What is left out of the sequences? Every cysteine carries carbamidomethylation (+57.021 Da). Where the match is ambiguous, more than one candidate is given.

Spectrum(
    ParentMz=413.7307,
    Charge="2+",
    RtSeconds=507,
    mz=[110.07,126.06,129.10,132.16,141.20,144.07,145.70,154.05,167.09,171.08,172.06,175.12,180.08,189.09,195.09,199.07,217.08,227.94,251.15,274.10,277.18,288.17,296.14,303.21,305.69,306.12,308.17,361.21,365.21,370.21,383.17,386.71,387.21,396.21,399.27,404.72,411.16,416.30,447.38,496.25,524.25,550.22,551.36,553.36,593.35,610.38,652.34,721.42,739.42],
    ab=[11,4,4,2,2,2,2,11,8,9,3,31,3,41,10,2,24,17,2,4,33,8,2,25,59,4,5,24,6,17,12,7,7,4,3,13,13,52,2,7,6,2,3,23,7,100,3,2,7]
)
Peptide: SEGHLKR, probability 0.99
Mods: none; Calculated monoisotopic mass: 825.4457 Da; Precursor error: +1.4 ppm; Cleavages seen: 6 of 6; Species: Mus musculus; Measured neutral mass: 825.447 Da; Residues the ladder does not order: none
Assigned peaks: y1 (175.12), y2 (303.21), y3 (416.30), y4 (553.36), y4^2 (277.18), y5 (610.38), y5^2 (305.69), y6 (739.42), y6^2 (370.21), b2 (217.08), b3 (274.10), b4 (411.16), b5 (524.25), b6 (652.34), y3-17 (399.27), y5-17 (593.35), y6-18 (721.42), y6-18^2 (361.21), b2-18 (199.07), a2 (189.09), a4 (383.17), a5 (496.25), prec-18^2 (404.72), GH-28 internal (167.09), GH internal (195.09), HL internal (251.15), GHL internal (308.17), immonium H (110.07)

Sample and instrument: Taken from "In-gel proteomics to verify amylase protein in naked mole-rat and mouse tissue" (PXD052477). The study's record names Mus musculus and Heterocephalus glaber. Experimental condition: extract: in-gel tryptic digest. Digestion: trypsin. Fragmentation by HCD; spectra measured on Orbitrap Exploris 480.